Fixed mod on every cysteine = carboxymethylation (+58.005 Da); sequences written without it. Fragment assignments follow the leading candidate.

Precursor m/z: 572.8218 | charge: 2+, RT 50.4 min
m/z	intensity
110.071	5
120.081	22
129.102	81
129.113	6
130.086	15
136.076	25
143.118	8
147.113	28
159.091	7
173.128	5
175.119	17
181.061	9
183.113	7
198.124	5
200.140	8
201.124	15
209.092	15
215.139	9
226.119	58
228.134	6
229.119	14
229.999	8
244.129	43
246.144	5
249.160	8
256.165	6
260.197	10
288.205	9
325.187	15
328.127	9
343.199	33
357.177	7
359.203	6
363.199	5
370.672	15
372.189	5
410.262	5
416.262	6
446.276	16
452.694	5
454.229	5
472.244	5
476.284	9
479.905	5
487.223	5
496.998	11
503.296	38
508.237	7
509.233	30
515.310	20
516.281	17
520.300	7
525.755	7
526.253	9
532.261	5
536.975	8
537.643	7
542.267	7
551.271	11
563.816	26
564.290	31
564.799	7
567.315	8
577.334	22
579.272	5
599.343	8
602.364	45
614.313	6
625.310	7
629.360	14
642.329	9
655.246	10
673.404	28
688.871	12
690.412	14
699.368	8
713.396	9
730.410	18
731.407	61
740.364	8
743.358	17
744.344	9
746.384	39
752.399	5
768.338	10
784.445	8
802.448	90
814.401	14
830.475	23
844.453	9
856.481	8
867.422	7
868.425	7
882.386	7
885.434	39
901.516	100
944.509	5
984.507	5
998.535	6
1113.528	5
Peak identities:
ion	m/z
y1	147.113
y2	260.197
y3	446.276
y5	673.404
y6	802.448
y7	901.516
y8++	515.310
b2	244.129
b3	343.199
b4	472.244
b6	699.368
b8	998.535
y1-H2O	129.102
y1-NH3	130.086
y6-H2O	784.445
b2-H2O	226.119
b3-H2O	325.187
b4-H2O	454.229
b7-NH3	868.425
prec-H2O++	563.816
internal EVQ	357.177
W immonium	159.091
Sequence: DKVEVQWLK - firm, 99%
Monoisotopic mass: 1143.6288 Da; Intensity explained: 39%; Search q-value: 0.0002; Precursor neutral mass: 1143.629 Da
Probable co-eluting peptide: KEIDQEAAVEVSQLR (3+, m/z 572.30): y1 175.119, y2 288.205, y3 416.262, y4 503.296, y5 602.364, b5 614.313, y6 731.407, b6 743.358, b7 814.401, y7 830.475, b8 885.434, b9 984.507

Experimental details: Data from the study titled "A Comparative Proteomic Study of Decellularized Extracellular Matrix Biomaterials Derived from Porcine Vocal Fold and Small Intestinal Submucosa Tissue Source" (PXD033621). Organism of origin: Sus scrofa. The sample: material: vocal fold; treatment: native (not decellularized). The sample was digested using trypsin. Spectra from Orbitrap Fusion.